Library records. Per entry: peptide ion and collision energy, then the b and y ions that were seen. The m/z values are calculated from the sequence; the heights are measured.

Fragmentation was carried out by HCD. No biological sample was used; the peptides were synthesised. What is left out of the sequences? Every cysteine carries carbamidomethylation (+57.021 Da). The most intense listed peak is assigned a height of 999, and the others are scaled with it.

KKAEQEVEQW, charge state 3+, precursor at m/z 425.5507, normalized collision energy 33
129.102	379	b2++
205.097	999	y1
229.142	42	b4++
257.197	152	b2
293.171	39	b5++
328.234	71	b3
333.156	20	y2
357.693	253	b6++
407.227	253	b7++
457.277	147	b4
471.748	151	b8++
535.777	31	b9++
585.336	199	b5
714.378	543	b6
813.446	306	b7
942.489	150	b8

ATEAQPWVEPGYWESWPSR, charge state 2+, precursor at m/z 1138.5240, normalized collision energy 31
173.092	124	b2
175.119	39	y1
262.151	19	y2
302.135	218	b3
359.204	254	y3
373.172	223	b4
501.230	96	b5
545.283	69	y4
598.283	15	b6
632.315	128	y5
632.791	29	y10++
761.358	57	y6
784.362	24	b7
883.431	47	b8
888.412	77	y14++
947.437	106	y7
1012.473	20	b9
1110.500	20	y8
1167.522	63	y9
1264.575	999	y10
1393.617	415	y11
1492.686	222	y12
1678.765	69	y13
1775.818	644	y14
1903.876	9	y15

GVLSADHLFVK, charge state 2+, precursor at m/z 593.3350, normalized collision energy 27
147.113	149	y1
157.097	212	b2
246.181	79	y2
270.181	165	b3
357.213	51	b4
393.250	104	y3
415.232	21	y7++
428.250	18	b5
458.748	354	y8++
515.290	999	y9++
564.824	51	y10++
643.393	112	y5
680.336	32	b7
758.420	201	y6
793.420	71	b8
829.457	324	y7
916.489	940	y8
940.489	136	b9
1029.573	508	y9
1039.557	205	b10

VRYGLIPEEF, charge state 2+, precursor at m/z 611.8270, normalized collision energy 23
166.086	81	y1
256.177	15	b2
295.129	57	y2
400.245	21	b7++
419.240	2	b3
424.171	7	y3
464.766	21	b8++
476.262	3	b4
521.224	697	y4
529.287	99	b9++
589.346	41	b5
634.308	30	y5
702.430	999	b6
799.482	4	b7
928.525	187	b8
967.477	14	y8
1057.568	112	b9

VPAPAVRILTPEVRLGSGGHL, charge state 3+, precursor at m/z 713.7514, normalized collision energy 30
132.102	274	y1
197.128	333	b2
268.166	182	b3
269.161	133	y2
326.182	38	y3
448.259	307	y9++
459.300	35	b9++
561.307	120	y11++
640.341	43	y7
895.511	42	y9
936.047	477	b19++
936.544	999	y18++
972.063	393	y19++
1004.576	87	b20++
1020.589	273	y20++
1121.606	68	y11
1244.736	72	b12

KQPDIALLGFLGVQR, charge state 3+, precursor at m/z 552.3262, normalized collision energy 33
175.119	116	y1
201.627	2	y3++
257.161	20	b2
286.679	53	y5++
291.666	5	b5++
303.178	58	y2
327.184	70	b6++
354.214	2	b3
360.214	27	y6++
383.727	58	b7++
388.724	5	y7++
402.246	97	y3
440.269	45	b8++
445.266	17	y8++
459.267	999	y4
468.779	65	b9++
469.241	15	b4
537.327	2	y10++
572.352	361	y5
582.325	88	b5
627.366	5	b12++
653.362	353	b6
719.420	175	y6
766.446	405	b7
776.441	702	y7
879.530	32	b8
889.525	115	y8
936.551	138	b9
1002.609	15	y9
1073.647	2	y10
1083.620	66	b10

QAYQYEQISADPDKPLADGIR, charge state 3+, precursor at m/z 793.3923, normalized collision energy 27
175.119	111	y1
200.103	546	b2
345.224	530	y3
363.166	691	b3
371.216	86	y7++
435.264	125	y8++
491.225	66	b4
531.289	59	y5
541.304	965	y10++
598.817	179	y11++
634.336	105	y12++
677.852	765	y13++
734.394	395	y14++
741.425	654	y7
798.423	423	y15++
862.944	614	y16++
869.520	158	y8
944.476	999	y17++
1008.505	231	y18++
1081.600	556	y10
1090.037	275	y19++
1354.696	150	y13

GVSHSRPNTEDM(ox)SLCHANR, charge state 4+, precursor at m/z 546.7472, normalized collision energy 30
157.097	325	b2
175.119	84	y1
244.129	27	b3
249.133	278	y4++
289.162	88	y2
312.664	63	b6++
329.148	140	y5++
360.199	356	y3
381.188	54	b4
385.690	73	y6++
418.212	17	b8++
429.206	54	y7++
468.220	28	b5
497.258	618	y4
502.724	166	y8++
533.257	100	b10++
560.237	75	y9++
572.923	54	y14+++
590.771	287	b11++
601.934	533	y15+++
608.930	28	b16+++
624.321	25	b6
647.620	424	y16+++
657.289	684	y5
664.288	206	b12++
670.623	226	b18+++
676.631	999	y17+++
707.804	352	b13++
764.346	63	b14++
770.373	103	y6
780.830	43	y13++
844.362	50	b15++
857.405	81	y7
902.397	87	y15++

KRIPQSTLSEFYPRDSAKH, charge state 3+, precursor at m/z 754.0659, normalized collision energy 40
156.077	999	y1
285.203	123	b2
398.287	31	b3
406.243	12	b7++
623.399	20	b5
710.431	14	b6
810.422	50	y7
909.979	10	b15++
973.485	18	y8
988.497	14	y17++
989.013	16	b17++
1053.061	42	b18++
1140.637	37	b10

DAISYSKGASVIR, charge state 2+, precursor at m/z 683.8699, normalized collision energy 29
175.119	242	y1
187.071	327	b2
288.203	52	y2
300.155	430	b3
365.732	56	y7++
387.187	306	b4
387.271	33	y3
409.248	105	y8++
474.303	94	y4
490.780	248	y9++
534.296	999	y10++
545.341	85	y5
550.251	29	b5
590.838	517	y11++
602.362	676	y6
626.356	291	y12++
637.283	44	b6
730.457	221	y7
765.378	9	b7
817.489	432	y8
822.399	12	b8
893.436	21	b9
980.552	216	y9
1067.584	483	y10
1079.537	9	b11
1180.668	32	y11
1192.621	14	b12

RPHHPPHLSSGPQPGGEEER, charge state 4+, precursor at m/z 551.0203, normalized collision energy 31
175.119	49	y1
254.161	121	b2
264.643	24	b4++
304.162	59	y2
353.858	11	b9+++
387.175	458	y7++
391.220	41	b3
401.876	72	b11+++
430.225	103	b7++
433.204	56	y3
476.913	24	b13+++
486.767	74	b8++
528.271	266	b15+++
528.279	266	b4
530.283	49	b9++
562.247	21	y4
573.799	34	b10++
602.310	824	b11++
619.268	115	y5
625.332	22	b5
650.837	35	b12++
676.290	303	y6
714.866	222	b13++
773.342	999	y7
859.443	20	b7
972.527	11	b8

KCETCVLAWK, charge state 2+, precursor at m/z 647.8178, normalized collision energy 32
147.113	692	y1
289.133	221	b2
333.192	999	y2
340.131	35	b5++
389.665	77	b6++
404.229	588	y3
418.175	91	b3
446.207	76	b7++
481.725	22	b8++
517.313	325	y4
519.223	41	b4
574.765	87	b9++
583.770	73	y9++
616.382	92	y5
679.254	138	b5
776.412	148	y6
778.322	394	b6
877.460	296	y7
891.406	270	b7
962.443	701	b8
1006.503	480	y8
1148.523	160	b9
1166.533	790	y9